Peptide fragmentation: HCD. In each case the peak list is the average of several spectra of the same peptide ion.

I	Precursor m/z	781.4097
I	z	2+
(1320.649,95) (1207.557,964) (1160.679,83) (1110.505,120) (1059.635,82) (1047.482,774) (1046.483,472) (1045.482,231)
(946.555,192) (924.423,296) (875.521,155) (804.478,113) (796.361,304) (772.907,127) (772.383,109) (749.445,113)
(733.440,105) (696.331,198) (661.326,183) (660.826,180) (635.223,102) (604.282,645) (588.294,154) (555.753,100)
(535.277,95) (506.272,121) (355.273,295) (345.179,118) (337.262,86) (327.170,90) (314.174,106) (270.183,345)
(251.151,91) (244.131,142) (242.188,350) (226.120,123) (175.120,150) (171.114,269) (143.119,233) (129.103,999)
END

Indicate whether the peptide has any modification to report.
No, nothing to report.

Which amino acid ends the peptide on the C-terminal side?
Arginine, symbol R.

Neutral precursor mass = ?
Mass (neutral) 1560.805 Da, computed as (m/z − 1.00728) × 2.

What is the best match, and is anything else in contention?
IKLPWGAPHEEER
Probability: 99%
Other possibilities: -

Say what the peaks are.
175.120 → y1+
226.120 → internal-GAP
242.188 → b2+
337.262 → b3-H2O+
355.273 → b3+
555.753 → y9++
604.282 → y10++
660.826 → y11++
661.326 → y11++ M+1
749.445 → b7-NH3+
772.907 → precursor-NH3++
796.361 → y6+
924.423 → y8+
1110.505 → y9+
1207.557 → y10+
1320.649 → y11+